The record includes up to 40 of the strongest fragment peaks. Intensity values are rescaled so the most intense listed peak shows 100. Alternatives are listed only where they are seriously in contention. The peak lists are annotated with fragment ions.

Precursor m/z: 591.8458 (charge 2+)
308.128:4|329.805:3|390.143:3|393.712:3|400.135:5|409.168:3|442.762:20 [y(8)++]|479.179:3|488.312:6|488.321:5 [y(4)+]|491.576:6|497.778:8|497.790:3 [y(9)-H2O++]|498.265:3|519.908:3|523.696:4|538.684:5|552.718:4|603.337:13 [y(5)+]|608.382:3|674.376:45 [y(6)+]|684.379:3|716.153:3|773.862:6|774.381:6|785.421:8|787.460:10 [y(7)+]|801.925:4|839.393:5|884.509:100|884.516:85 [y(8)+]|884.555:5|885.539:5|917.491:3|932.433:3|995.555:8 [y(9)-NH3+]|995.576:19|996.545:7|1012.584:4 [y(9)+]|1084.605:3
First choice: VAQPIADVITR
Posterior probability: 99%
PTMs: none
Elemental formula: C52H91N15O16
Monoisotopic mass: 1181.6768 Da
Precursor mass error: +0.2 ppm
Share of listed intensity explained: 44%
Cleavages seen: 6 of 10
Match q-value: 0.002
Protein match: ATP synthase gamma chain (atpG, Q9A2V8)
Location: 152-162
Specificity: one end was not made by the enzyme
Order taken from the database: V1-A2, V8-R11

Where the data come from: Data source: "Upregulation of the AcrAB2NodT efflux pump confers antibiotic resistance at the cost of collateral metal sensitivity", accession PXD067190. Organism of origin: Caulobacter vibrioides. Sample details: material: whole cells (total protein fraction). Protease: trypsin. These spectra were measured on timsTOF Pro.